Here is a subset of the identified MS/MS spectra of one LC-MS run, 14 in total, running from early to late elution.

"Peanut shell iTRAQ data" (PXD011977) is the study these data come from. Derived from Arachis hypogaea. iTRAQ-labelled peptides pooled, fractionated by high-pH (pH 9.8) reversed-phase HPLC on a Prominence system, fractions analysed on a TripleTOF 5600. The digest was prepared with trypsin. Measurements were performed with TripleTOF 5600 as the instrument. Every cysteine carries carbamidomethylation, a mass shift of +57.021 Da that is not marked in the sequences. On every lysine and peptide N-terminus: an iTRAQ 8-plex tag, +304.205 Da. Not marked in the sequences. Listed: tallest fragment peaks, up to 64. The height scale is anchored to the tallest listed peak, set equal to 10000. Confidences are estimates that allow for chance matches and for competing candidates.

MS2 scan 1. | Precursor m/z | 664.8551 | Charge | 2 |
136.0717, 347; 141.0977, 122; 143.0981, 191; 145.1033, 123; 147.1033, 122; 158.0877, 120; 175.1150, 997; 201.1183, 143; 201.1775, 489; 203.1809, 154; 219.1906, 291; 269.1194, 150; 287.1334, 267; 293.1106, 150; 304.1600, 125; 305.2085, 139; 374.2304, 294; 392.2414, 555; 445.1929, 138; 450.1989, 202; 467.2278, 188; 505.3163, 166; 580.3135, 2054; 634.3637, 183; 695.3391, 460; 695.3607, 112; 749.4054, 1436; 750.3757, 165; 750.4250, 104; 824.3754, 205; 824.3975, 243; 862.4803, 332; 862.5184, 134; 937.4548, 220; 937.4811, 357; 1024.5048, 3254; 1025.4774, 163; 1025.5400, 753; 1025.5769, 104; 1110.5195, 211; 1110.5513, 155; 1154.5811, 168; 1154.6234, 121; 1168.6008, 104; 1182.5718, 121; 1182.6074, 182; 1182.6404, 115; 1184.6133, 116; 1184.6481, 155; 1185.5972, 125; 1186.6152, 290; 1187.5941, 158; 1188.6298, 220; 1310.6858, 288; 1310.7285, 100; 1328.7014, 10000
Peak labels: 287.13 y2-NH3, 304.16 y2, 305.21 cleaved tag, 392.24 b1, 450.20 y3-NH3, 467.23 y3, 580.31 y4, 634.36 b3, 695.34 y5, 749.41 b4, 824.38 y6, 862.48 b5, 937.45 y7, 1025.54 b6, 1154.58 b7, 1328.70 prec
Proposed sequence: SIEDIYER
How sure: 99%
Modified residues: only the fixed ones; Calculated monoisotopic mass: 1327.6926 Da; Intensity explained: 61%; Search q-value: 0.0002

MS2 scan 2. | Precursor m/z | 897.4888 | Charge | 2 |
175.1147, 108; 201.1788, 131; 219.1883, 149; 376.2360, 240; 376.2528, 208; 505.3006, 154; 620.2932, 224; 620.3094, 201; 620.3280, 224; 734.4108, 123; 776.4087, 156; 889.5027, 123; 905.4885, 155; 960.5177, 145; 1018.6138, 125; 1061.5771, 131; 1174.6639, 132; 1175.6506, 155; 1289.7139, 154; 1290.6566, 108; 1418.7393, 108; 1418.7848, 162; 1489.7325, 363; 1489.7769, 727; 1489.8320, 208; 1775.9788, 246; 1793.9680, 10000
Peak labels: 376.25 b1, 505.30 b2, 620.33 b3, 776.41 y7, 889.50 y8, 905.49 b6, 960.52 y9, 1061.58 y10, 1174.66 y11, 1289.71 y12, 1418.74 y13
Proposed sequence: AEDITAIQTESGVR
How sure: 90%
Modified residues: only the fixed ones; Calculated monoisotopic mass: 1792.9474 Da; Intensity explained: 11%; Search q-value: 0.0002

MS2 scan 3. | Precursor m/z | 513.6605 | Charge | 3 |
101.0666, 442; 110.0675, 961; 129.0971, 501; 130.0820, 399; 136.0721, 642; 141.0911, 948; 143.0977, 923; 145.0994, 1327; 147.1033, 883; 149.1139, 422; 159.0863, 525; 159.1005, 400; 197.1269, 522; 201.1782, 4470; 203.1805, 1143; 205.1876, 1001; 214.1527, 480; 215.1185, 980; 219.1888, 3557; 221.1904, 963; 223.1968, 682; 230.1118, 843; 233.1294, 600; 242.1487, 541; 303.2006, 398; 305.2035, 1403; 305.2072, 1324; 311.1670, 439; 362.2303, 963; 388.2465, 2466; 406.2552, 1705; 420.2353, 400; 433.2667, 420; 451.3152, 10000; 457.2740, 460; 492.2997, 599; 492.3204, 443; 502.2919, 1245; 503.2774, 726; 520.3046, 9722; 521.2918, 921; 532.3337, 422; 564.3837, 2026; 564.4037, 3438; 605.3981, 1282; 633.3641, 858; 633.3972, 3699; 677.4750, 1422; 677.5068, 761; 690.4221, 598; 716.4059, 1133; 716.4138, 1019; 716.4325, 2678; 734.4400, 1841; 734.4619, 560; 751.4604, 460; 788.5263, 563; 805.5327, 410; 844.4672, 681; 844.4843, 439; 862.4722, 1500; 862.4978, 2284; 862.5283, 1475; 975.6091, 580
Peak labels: 230.11 int. TQ, 242.15 int. QL, 406.26 b1, 451.32 y1, 492.30 a2, 502.29 b2-H2O, 503.28 b2-NH3, 520.30 b2, 564.40 y2, 605.40 a3, 633.40 b3, 677.48 y3, 716.43 b4-H2O, 734.44 b4, 788.53 y4-NH3, 805.53 y4, 844.48 b5-H2O, 862.50 b5
Proposed sequence: TNLTQLIK
How sure: 99%
Modified residues: only the fixed ones; Calculated monoisotopic mass: 1537.9653 Da; Intensity explained: 49%; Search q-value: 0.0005

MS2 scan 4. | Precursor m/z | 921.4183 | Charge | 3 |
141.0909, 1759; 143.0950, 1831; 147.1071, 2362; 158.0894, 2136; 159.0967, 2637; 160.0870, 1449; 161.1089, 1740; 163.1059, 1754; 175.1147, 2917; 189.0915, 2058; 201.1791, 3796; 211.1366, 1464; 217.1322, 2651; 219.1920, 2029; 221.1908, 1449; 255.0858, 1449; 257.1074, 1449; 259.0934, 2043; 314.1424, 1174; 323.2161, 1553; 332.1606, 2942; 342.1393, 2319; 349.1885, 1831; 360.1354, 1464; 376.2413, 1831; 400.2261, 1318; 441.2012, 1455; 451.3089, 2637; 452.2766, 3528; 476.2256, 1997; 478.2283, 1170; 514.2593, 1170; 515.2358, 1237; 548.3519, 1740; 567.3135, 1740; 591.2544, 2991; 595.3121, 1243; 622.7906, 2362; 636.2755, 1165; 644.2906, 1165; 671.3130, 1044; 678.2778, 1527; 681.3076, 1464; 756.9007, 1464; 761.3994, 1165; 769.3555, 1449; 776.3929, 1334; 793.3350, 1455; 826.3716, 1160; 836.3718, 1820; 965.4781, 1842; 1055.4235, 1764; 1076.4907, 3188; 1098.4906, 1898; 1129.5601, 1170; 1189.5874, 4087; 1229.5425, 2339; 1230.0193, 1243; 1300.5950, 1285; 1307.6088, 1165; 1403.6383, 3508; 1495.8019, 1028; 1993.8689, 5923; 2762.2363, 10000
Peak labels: 158.09 y1-NH3, 332.16 y3-NH3, 349.19 y3, 452.28 b1, 476.23 int. DGRF, 478.23 y4, 567.31 b2, 622.79 b8(2+), 671.31 b9-H2O(2+), 769.36 b4, 826.37 b11(2+), 836.37 y7, 965.48 b6-NH3, 1129.56 b7, 1993.87 y16, 2762.24 prec
Proposed sequence: FDSDGRFDDEYFQQTEESSR
How sure: 90%
Modified residues: only the fixed ones; Calculated monoisotopic mass: 2761.2047 Da; Intensity explained: 32%; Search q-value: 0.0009

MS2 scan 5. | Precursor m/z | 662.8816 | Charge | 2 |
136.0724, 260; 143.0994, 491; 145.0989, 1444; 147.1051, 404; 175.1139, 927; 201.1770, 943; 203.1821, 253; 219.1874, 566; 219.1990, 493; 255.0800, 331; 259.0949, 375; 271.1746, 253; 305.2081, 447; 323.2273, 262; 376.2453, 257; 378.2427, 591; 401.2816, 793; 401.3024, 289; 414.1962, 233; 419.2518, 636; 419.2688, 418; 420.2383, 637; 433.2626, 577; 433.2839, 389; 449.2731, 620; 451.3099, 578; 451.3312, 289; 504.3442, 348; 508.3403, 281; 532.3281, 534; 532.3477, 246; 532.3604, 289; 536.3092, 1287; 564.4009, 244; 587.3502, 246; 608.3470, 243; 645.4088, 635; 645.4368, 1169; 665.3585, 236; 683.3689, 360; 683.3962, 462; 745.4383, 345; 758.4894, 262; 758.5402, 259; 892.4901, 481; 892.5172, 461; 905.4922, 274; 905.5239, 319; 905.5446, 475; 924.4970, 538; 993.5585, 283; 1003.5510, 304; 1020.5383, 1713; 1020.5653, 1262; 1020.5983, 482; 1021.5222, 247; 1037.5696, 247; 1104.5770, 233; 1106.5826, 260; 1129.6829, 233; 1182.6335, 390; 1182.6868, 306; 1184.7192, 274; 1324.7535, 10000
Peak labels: 271.17 y2-NH3, 401.28 y3, 433.26 b1, 587.35 y5, 892.49 y8, 1020.54 b7-NH3, 1037.57 b7, 1324.75 prec
Proposed sequence: QFSAADLLR
How sure: 90%
Modified residues: only the fixed ones; Calculated monoisotopic mass: 1323.7454 Da; Intensity explained: 36%; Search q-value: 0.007

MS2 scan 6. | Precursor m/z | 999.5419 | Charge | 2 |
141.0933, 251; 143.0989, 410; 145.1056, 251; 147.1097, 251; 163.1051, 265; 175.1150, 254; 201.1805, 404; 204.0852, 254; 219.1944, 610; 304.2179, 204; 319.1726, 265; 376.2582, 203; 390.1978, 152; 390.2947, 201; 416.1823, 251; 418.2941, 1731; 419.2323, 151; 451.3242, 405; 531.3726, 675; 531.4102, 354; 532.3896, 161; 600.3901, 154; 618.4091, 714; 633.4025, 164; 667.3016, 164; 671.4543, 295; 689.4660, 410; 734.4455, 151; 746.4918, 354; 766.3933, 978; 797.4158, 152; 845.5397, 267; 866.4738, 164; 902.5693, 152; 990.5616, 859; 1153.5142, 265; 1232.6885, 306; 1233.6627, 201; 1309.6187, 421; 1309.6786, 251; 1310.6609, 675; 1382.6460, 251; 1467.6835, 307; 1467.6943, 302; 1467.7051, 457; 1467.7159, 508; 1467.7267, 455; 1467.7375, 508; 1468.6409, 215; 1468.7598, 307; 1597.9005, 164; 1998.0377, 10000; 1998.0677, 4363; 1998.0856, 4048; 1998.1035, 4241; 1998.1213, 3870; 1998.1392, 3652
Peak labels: 319.17 y3, 390.29 a1, 418.29 b1, 531.37 b2, 618.41 b3, 766.39 y7, 845.54 b6, 1153.51 y11, 1232.69 b10, 1309.62 y13, 1467.68 y15, 1998.07 prec
Proposed sequence: IISAGVNASDVNFSSGR
How sure: 90%
Modified residues: only the fixed ones; Calculated monoisotopic mass: 1997.0485 Da; Intensity explained: 22%; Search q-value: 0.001

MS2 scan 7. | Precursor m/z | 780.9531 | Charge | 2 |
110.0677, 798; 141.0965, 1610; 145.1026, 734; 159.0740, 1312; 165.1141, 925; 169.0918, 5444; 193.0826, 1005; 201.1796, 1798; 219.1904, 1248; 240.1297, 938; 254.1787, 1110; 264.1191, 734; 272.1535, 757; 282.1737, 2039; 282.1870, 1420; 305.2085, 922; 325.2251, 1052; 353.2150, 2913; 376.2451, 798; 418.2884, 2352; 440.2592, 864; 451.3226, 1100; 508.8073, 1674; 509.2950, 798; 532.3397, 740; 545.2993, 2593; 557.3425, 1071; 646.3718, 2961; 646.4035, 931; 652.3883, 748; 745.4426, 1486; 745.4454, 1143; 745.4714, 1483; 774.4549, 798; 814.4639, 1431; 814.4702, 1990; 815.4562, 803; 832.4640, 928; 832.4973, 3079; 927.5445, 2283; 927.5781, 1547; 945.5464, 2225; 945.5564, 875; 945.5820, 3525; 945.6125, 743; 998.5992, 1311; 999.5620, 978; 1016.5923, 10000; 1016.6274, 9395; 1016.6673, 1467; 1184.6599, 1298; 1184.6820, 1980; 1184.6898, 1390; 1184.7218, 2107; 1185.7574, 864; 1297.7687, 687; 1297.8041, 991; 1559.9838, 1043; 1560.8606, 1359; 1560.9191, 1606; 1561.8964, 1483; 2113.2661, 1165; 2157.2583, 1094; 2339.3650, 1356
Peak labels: 193.08 y2, 264.12 y3, 305.21 cleaved tag, 353.22 int. LAPA, 418.29 b1, 532.34 b2, 545.30 y6, 646.37 b3, 745.45 b4, 814.47 b5-H2O, 815.46 b5-NH3, 832.50 b5, 927.54 b6-H2O, 945.56 b6, 998.60 b7-H2O, 999.56 b7-NH3, 1016.59 b7, 1184.69 b9, 1297.77 b10
Proposed sequence: LNNVSLAPAIASS
How sure: 99%
Modified residues: only the fixed ones; Calculated monoisotopic mass: 1559.8826 Da; Intensity explained: 35%; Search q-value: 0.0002

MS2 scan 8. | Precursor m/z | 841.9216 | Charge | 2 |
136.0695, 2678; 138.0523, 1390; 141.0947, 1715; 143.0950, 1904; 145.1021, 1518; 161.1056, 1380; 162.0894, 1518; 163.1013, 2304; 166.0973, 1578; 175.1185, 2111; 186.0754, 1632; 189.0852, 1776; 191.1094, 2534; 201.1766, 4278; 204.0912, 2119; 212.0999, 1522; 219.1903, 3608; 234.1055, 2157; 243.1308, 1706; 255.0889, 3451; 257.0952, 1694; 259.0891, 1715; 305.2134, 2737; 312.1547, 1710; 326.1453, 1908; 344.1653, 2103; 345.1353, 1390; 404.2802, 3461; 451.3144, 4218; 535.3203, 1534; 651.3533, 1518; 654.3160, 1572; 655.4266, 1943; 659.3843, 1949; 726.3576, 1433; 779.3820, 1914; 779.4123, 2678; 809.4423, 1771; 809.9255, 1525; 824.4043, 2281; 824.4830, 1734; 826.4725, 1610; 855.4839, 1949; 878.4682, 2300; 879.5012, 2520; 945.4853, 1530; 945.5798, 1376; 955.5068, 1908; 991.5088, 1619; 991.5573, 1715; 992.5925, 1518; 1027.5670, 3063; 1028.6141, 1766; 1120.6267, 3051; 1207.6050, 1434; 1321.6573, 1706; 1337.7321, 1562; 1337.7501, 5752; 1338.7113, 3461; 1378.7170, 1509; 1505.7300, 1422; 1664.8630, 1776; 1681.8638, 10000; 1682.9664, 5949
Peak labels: 234.11 y2, 305.21 cleaved tag, 345.14 y3-NH3, 404.28 b1, 535.32 b2, 779.38 b4, 878.47 b5, 991.56 b6, 1207.61 b8, 1321.66 b9
Proposed sequence: VMDEVLESNQTN
How sure: 90%
Modified residues: only the fixed ones; Calculated monoisotopic mass: 1681.8136 Da; Intensity explained: 14%; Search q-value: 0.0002

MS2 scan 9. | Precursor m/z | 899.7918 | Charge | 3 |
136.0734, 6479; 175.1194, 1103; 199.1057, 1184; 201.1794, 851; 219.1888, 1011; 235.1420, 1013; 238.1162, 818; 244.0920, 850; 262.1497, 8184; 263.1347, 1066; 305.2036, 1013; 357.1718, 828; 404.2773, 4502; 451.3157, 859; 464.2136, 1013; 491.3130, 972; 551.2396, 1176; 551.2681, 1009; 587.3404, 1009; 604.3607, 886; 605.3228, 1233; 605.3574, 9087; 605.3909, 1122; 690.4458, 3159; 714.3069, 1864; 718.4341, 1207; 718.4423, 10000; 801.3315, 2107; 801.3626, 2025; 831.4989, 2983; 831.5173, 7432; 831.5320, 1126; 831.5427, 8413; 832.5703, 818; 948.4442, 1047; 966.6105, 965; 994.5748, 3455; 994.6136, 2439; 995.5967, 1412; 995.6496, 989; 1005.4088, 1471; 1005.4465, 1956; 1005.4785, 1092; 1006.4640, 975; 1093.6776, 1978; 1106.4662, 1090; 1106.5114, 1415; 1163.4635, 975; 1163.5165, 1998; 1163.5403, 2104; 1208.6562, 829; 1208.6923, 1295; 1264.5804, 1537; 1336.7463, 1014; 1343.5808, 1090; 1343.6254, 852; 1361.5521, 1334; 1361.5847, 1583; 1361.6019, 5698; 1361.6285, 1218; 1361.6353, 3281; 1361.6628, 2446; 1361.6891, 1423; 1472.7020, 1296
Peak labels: 136.07 imm(Y), 175.12 y1, 244.09 int. DQ, 262.15 y2, 404.28 b1, 464.21 y4, 491.31 b2, 551.24 y5, 587.34 b3-H2O, 605.36 b3, 690.45 a4, 714.31 y6, 718.44 b4, 801.33 y7, 831.52 b5, 994.57 b6, 1005.41 y9, 1093.68 b7, 1106.47 y10, 1163.52 y11, 1208.69 b8, 1336.75 b9, 1343.58 y13-H2O, 1361.60 y13
Proposed sequence: VSNLLYVDQPTGTGFSYSSDSR
How sure: 99%
Modified residues: only the fixed ones; Calculated monoisotopic mass: 2696.3236 Da; Intensity explained: 56%; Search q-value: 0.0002

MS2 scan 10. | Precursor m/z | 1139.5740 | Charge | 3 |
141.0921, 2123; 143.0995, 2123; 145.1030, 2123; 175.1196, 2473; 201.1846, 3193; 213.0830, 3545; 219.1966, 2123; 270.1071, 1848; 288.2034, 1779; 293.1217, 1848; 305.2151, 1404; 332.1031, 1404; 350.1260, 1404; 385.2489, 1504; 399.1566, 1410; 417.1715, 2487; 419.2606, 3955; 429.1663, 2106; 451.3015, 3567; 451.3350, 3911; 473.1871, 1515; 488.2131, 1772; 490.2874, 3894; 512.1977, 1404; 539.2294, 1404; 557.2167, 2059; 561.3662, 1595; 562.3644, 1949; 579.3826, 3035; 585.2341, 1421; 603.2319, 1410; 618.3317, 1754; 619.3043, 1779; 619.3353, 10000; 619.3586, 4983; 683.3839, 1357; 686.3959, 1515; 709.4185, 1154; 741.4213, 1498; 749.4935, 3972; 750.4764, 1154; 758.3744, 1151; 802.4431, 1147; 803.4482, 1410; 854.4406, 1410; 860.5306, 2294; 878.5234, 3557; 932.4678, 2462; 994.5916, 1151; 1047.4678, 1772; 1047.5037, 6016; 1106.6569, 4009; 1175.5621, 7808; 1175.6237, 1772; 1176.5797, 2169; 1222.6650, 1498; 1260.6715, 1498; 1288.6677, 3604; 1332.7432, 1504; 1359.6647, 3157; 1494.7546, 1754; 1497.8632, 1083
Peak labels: 305.22 cleaved tag, 399.16 int. EGPD, 419.26 b1, 429.17 int. PSED, 490.29 b2, 562.36 y2-NH3, 579.38 y2, 619.34 b3, 749.49 y4, 860.53 y5-H2O, 878.52 y5, 932.47 b6, 1047.50 b7, 1106.66 y7, 1175.56 b8, 1176.58 y18-H2O(2+), 1288.67 b9, 1359.66 b10
Proposed sequence: NAEPSEDQIAYEGPDFQDLDEGLQK
How sure: 90%
Modified residues: only the fixed ones; Calculated monoisotopic mass: 3415.6517 Da; Intensity explained: 45%; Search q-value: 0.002

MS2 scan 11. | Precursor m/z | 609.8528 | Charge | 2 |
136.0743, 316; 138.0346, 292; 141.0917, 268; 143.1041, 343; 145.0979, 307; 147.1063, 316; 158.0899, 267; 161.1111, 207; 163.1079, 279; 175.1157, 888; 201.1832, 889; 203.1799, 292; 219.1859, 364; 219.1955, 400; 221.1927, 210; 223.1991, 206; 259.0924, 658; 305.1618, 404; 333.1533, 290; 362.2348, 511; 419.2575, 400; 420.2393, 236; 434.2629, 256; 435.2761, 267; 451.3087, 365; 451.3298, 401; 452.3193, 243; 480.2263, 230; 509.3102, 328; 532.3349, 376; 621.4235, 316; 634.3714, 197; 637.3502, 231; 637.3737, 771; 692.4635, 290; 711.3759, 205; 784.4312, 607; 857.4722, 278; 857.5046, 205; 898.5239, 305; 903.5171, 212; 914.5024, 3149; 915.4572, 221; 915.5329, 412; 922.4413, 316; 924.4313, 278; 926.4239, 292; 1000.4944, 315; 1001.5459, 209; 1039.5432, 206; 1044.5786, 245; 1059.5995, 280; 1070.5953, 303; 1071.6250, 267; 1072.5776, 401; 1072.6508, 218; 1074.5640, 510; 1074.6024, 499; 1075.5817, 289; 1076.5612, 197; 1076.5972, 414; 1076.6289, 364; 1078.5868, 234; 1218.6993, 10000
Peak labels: 158.09 y1-NH3, 175.12 y1, 305.16 y2-NH3, 362.23 b1, 435.28 y3, 509.31 b2, 637.35 b3, 784.43 b4, 857.47 y6, 1044.58 b6, 1218.70 prec
Proposed sequence: GFQFLFR
How sure: 90%
Modified residues: only the fixed ones; Calculated monoisotopic mass: 1217.6864 Da; Intensity explained: 41%; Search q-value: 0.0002

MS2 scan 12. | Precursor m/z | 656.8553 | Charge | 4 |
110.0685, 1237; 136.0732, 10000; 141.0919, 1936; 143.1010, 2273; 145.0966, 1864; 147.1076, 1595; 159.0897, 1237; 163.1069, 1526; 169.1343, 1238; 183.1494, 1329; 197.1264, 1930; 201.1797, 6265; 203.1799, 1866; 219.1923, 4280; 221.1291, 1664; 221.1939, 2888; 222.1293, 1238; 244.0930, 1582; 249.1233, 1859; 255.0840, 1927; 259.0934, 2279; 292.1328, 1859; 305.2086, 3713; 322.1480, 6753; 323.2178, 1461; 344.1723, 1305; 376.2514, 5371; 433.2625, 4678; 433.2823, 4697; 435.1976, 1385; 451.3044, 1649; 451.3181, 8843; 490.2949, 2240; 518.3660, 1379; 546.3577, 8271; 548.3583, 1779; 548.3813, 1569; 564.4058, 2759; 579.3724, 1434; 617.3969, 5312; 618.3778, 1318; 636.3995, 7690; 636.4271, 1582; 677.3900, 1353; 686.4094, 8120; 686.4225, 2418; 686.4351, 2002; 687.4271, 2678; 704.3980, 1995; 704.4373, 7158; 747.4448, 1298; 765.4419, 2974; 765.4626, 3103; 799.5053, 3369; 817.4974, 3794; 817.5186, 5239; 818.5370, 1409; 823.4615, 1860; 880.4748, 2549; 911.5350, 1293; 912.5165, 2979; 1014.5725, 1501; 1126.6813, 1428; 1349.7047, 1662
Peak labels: 136.07 imm(Y), 221.13 int. TF-CO, 244.09 int. QD, 249.12 int. TF, 292.13 int. YQ, 376.25 b1, 451.32 y1, 518.37 a3, 546.36 b3, 579.37 y2, 617.40 b4, 636.40 y3, 686.41 b5-H2O, 704.44 b5, 747.44 y4-H2O, 765.44 y4, 799.51 b6-H2O, 817.52 b6, 912.52 y5, 1349.70 b11-H2O
Proposed sequence: AGLASLYQDGSMLTFEGQK
How sure: 99%
Modified residues: only the fixed ones; Calculated monoisotopic mass: 2623.3777 Da; Intensity explained: 47%; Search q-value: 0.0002

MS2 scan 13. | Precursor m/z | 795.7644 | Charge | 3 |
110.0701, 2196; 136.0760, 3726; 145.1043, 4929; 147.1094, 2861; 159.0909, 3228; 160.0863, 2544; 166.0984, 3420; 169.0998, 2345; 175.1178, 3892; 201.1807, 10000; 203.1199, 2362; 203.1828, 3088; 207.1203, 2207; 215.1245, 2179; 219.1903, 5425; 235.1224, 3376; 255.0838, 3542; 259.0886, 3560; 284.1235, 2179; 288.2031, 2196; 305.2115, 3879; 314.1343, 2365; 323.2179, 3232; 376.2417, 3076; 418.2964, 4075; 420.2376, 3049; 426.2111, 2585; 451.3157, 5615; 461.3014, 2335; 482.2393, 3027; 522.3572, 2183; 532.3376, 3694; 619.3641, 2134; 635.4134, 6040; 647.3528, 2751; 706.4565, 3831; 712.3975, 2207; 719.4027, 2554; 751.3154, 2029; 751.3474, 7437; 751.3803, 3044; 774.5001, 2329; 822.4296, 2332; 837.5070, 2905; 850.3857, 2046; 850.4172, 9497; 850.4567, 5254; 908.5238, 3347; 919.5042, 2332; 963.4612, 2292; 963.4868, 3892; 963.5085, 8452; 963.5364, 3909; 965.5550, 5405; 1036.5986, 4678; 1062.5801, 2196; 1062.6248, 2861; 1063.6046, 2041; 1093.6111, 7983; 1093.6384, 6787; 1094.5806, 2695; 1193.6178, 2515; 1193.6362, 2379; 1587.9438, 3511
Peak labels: 110.07 imm(H), 175.12 y1, 288.20 y2, 420.24 b1, 635.41 y5, 751.35 b4, 850.42 b5, 908.52 y8, 963.49 b6, 965.56 y9, 1036.60 y10, 1062.58 b7, 1093.61 y11, 1193.62 b8
Proposed sequence: DDSEVLVMVGAGAMAPHLIR
How sure: 99%
Modified residues: only the fixed ones; Calculated monoisotopic mass: 2384.2499 Da; Intensity explained: 28%; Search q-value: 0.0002

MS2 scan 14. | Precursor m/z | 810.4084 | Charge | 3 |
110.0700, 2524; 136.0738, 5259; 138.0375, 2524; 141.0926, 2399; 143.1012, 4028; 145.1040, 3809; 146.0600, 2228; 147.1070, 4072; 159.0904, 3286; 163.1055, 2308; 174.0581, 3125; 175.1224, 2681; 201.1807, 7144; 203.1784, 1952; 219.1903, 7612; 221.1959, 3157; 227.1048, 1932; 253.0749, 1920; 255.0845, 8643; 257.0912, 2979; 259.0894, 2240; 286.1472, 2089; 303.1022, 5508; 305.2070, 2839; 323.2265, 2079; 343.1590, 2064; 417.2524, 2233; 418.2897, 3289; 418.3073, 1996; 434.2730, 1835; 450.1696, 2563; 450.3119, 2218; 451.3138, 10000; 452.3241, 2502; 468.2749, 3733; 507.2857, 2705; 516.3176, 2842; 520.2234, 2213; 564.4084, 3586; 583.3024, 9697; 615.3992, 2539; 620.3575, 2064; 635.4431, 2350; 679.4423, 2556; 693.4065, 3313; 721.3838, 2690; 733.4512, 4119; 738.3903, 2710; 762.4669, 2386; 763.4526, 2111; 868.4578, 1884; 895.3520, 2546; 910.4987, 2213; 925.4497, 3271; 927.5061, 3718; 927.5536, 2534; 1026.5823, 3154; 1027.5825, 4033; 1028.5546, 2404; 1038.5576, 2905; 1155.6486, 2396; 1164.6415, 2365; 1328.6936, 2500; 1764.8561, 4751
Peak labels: 136.07 imm(Y), 175.12 y1, 286.15 y2-H2O, 417.25 y3, 468.27 b1, 516.32 y4, 583.30 b2, 762.47 y6, 868.46 b5, 925.45 b6, 1038.56 b7
Proposed sequence: YDPSTGIYGM(ox)DFFVVLER
How sure: 90%
Modified residues: oxidation on M10; Calculated monoisotopic mass: 2428.1928 Da; Intensity explained: 19%; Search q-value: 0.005